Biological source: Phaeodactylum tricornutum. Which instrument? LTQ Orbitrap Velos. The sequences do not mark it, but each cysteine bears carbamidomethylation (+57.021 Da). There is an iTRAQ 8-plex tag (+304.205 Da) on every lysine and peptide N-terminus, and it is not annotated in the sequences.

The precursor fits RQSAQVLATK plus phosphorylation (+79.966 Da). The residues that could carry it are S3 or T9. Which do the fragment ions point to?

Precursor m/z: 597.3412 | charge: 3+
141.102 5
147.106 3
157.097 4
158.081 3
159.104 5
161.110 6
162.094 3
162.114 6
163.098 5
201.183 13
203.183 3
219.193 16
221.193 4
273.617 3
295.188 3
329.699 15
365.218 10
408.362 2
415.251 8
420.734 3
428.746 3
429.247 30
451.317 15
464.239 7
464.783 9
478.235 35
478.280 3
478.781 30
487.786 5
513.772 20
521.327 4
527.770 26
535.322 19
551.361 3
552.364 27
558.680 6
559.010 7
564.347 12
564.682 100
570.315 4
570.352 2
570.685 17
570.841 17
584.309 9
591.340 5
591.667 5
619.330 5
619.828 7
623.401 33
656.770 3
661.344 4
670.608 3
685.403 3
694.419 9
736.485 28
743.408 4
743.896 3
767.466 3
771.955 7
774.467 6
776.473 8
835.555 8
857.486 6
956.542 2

The site is S3, that is, RQS(+79.97)AQVLATK. There is a fit between b5++ at 478.235, y3 at 623.401 and y4 at 736.485 and S3, and none between b5++ at 478.235, y3 at 623.401 and y4 at 736.485 and T9.

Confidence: 0.99
Interpreted peaks: y1 451.317; y2 552.364; y3 623.401; y4 736.485; y5 835.555; b2++ 295.188; b5++ 478.235; b6++ 527.770; b7++ 584.309; b8++ 619.828; b3-H3PO4++ 329.699; b4-H3PO4++ 365.218; b5-H3PO4 857.486; b5-H3PO4++ 429.247; b6-H3PO4++ 478.781; b8-H3PO4++ 570.841; b9-H2O++ 661.344; precursor-H3PO4+++ 564.682; precursor-H2O+++ 591.340; precursor-NH3+++ 591.667